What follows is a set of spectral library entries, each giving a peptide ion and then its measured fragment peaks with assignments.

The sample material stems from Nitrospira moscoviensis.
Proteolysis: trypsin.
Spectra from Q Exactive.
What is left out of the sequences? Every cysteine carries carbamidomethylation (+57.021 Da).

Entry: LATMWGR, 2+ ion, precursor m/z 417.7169
- 59.92 : 3%
- 62.19 : 4%
- 70.07 : 17%
- 72.08 : 35%
- 72.19 : 25%
- 73.79 : 3%
- 74.06 : 4% imm T
- 84.04 : 6%
- 84.08 : 6%
- 86.10 : 100% imm L/I
- 92.90 : 4%
- 96.94 : 7%
- 104.05 : 4% imm M
- 110.07 : 6%
- 116.13 : 4%
- 120.08 : 41%
- 129.10 : 6%
- 130.06 : 15%
- 132.64 : 3%
- 133.04 : 4%
- 136.07 : 7%
- 143.12 : 4%
- 153.57 : 3%
- 157.10 : 4%
- 157.13 : 23% a2
- 157.15 : 4%
- 158.09 : 5% y1-NH3
- 159.09 : 7% imm W
- 171.15 : 4%
- 175.12 : 22% y1
- 185.13 : 11% b2
- 205.10 : 4%
- 209.03 : 5%
- 221.13 : 5%
- 232.14 : 6% y2
- 233.16 : 13%
- 243.86 : 4%
- 255.14 : 6%
- 317.16 : 4%
- 322.93 : 3%
- 335.14 : 4%
- 346.97 : 4%
- 386.06 : 4%
- 401.19 : 5% y3-NH3
- 423.23 : 4%
- 470.31 : 4%
- 549.25 : 5% y4
- 575.29 : 14%
- 623.35 : 8%
- 650.31 : 16% y5
- 719.66 : 4%
- 721.33 : 6% y6
- 836.14 : 4%
Confidence: confident

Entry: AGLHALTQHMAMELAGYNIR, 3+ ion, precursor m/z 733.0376
- 157.13 : 14%
- 159.09 : 100%
- 169.13 : 16%
- 175.12 : 30% y1
- 187.14 : 12%
- 191.12 : 66%
- 197.13 : 17%
- 200.14 : 15% int(NI-CO)
- 201.08 : 13%
- 202.08 : 13%
- 203.08 : 13% int(MA)
- 209.10 : 18% int(HA)
- 216.10 : 15%
- 219.11 : 58%
- 226.12 : 23%
- 226.15 : 15%
- 227.10 : 17%
- 228.13 : 27% int(NI)
- 244.13 : 12%
- 244.16 : 28%
- 254.15 : 15%
- 269.10 : 13% int(HM)
- 272.17 : 25%
- 330.14 : 17%
- 344.68 : 26%
- 348.15 : 23%
- 351.21 : 21% a4
- 379.21 : 28% b4
- 398.20 : 38%
- 401.22 : 14%
- 429.00 : 12%
- 445.72 : 18%
- 450.24 : 39% b5
- 451.25 : 61%
- 456.74 : 14% b9-NH3(2+)
- 465.25 : 91% b9(2+)
- 470.38 : 16%
- 530.77 : 36% b10(2+)
- 551.29 : 22%
- 553.34 : 56%
- 563.33 : 33% b6
- 566.29 : 48% b11(2+)
- 622.33 : 61% y5
- 682.34 : 16%
- 693.37 : 80% y6
- 697.33 : 21%
- 703.83 : 22%
- 726.33 : 15%
- 735.36 : 28%
- 774.41 : 28% b8-H2O
- 792.43 : 61% b8
- 806.45 : 57% y7
- 807.45 : 29%
- 842.48 : 18%
- 910.45 : 14%
- 929.49 : 17% b9
- 935.49 : 47% y8
- 988.49 : 18%
- 1028.56 : 19%
- 1066.54 : 68% y9
- 1137.57 : 96% y10
- 1262.58 : 14%
- 1268.60 : 51% y11
- 1889.10 : 17%
Confidence: confident

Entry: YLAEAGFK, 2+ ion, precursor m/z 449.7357
- 65.98 : 2%
- 70.07 : 9%
- 72.08 : 27%
- 72.28 : 9%
- 75.25 : 2%
- 84.08 : 7% imm K-NH3
- 86.10 : 33% imm L/I
- 88.04 : 3%
- 92.91 : 2%
- 98.98 : 3%
- 104.05 : 2%
- 104.44 : 1%
- 110.07 : 2%
- 112.09 : 2%
- 112.98 : 1%
- 115.09 : 3%
- 115.34 : 2%
- 117.59 : 2%
- 119.05 : 3%
- 120.08 : 18% imm F
- 128.11 : 2%
- 129.10 : 7% y1-H2O
- 130.06 : 1%
- 130.09 : 4% y1-NH3
- 131.12 : 2%
- 132.10 : 2%
- 136.08 : 100% imm Y
- 143.08 : 2%
- 143.12 : 23%
- 147.04 : 2%
- 147.11 : 7% y1
- 153.58 : 2%
- 171.11 : 7%
- 173.13 : 2%
- 175.12 : 10%
- 201.09 : 3% int(AE)
- 209.04 : 2%
- 223.06 : 2%
- 225.04 : 2%
- 233.13 : 2%
- 249.16 : 19% a2
- 277.16 : 2% b2
- 283.14 : 14%
- 294.18 : 3% y2
- 311.14 : 2%
- 338.18 : 5%
- 345.22 : 4%
- 351.20 : 5% y3
- 361.03 : 4%
- 363.02 : 4%
- 407.22 : 3%
- 422.24 : 5% y4
- 455.27 : 2%
- 470.35 : 2%
- 473.28 : 11%
- 535.04 : 1%
- 551.27 : 2% y5
- 588.31 : 11%
- 589.30 : 3%
- 614.35 : 6%
- 622.32 : 12% y6
- 727.44 : 9%
- 735.38 : 8%
- 785.02 : 2%
Confidence: confident

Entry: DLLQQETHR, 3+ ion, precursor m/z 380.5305
- 84.04 : 13% imm E-H2O
- 84.08 : 8%
- 86.10 : 100% imm L/I
- 88.04 : 7% a1
- 101.07 : 8% imm Q
- 104.05 : 21%
- 110.07 : 10% imm H
- 112.09 : 4% imm R-NH3
- 117.60 : 4%
- 120.08 : 11%
- 129.07 : 4%
- 129.10 : 7%
- 130.09 : 4%
- 131.12 : 14%
- 136.08 : 5%
- 141.10 : 7%
- 143.12 : 9%
- 147.11 : 10%
- 155.12 : 4%
- 156.10 : 7%
- 158.09 : 6% y1-NH3
- 172.11 : 10%
- 175.12 : 33% y1
- 177.10 : 9%
- 183.11 : 9%
- 187.09 : 4%
- 201.12 : 77% a2
- 217.14 : 27%
- 225.12 : 5%
- 229.12 : 8% b2
- 240.10 : 6%
- 242.15 : 8% int(LQ)
- 251.05 : 92%
- 251.07 : 5%
- 255.97 : 4%
- 271.18 : 5%
- 288.20 : 14%
- 308.81 : 8%
- 312.18 : 6% y2
- 324.80 : 6%
- 327.15 : 4% y5-NH3(2+)
- 338.94 : 5%
- 352.80 : 5%
- 382.18 : 6%
- 382.67 : 5%
- 390.69 : 17% y6-H2O(2+)
- 391.18 : 17% y6-NH3(2+)
- 413.22 : 8% y3
- 417.24 : 4%
- 425.21 : 5%
- 428.26 : 4%
- 438.72 : 4%
- 506.27 : 4%
- 518.29 : 27%
- 542.26 : 11% y4
- 556.25 : 6%
- 589.29 : 8%
- 613.36 : 4%
- 631.37 : 14%
- 655.39 : 5%
- 662.36 : 6%
- 670.32 : 16% y5
- 781.35 : 4% y6-NH3
- 836.25 : 5%
Confidence: confident

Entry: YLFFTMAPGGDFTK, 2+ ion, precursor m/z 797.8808
- 110.07 : 16%
- 120.07 : 5%
- 120.08 : 63% imm F
- 129.10 : 10% y1-H2O
- 130.08 : 5% y1-NH3
- 136.08 : 61% imm Y
- 147.11 : 7% y1
- 155.08 : 5% int(PG)
- 159.09 : 6%
- 169.10 : 6% int(AP)
- 175.12 : 13%
- 186.09 : 16%
- 197.13 : 5%
- 199.18 : 26%
- 212.10 : 5% int(PGG)
- 227.17 : 20%
- 231.11 : 5% int(FT-H2O)
- 248.16 : 7% y2
- 249.12 : 5% int(FT)
- 249.16 : 80% a2
- 249.18 : 5%
- 255.14 : 7%
- 261.16 : 6% int(LF)
- 266.15 : 5%
- 267.15 : 15% int(FF-CO)
- 272.17 : 12%
- 277.15 : 51% b2
- 277.18 : 6%
- 284.20 : 4%
- 295.14 : 9% int(FF)
- 299.17 : 10%
- 327.13 : 15% int(PGGD)
- 361.18 : 6% y7(2+)
- 378.18 : 8% int(FFT-H2O)
- 395.23 : 14% y3
- 396.19 : 8% int(FFT)
- 401.22 : 5%
- 424.22 : 9% b3
- 440.26 : 6%
- 448.18 : 6%
- 470.35 : 4%
- 474.20 : 9% int(PGGDF)
- 477.28 : 7%
- 491.23 : 5%
- 510.26 : 5%
- 520.29 : 19%
- 537.31 : 100%
- 575.25 : 6%
- 624.30 : 7% y6
- 651.40 : 5%
- 664.31 : 4%
- 681.89 : 4%
- 703.34 : 8% y7-H2O
- 707.42 : 40%
- 721.35 : 77% y7
- 792.39 : 22% y8
- 806.49 : 16%
- 919.58 : 14%
- 923.42 : 12% y9
- 1024.47 : 13% y10
- 1034.59 : 15%
- 1181.67 : 19%
- 1366.75 : 12%
- 1638.13 : 6%
Confidence: confident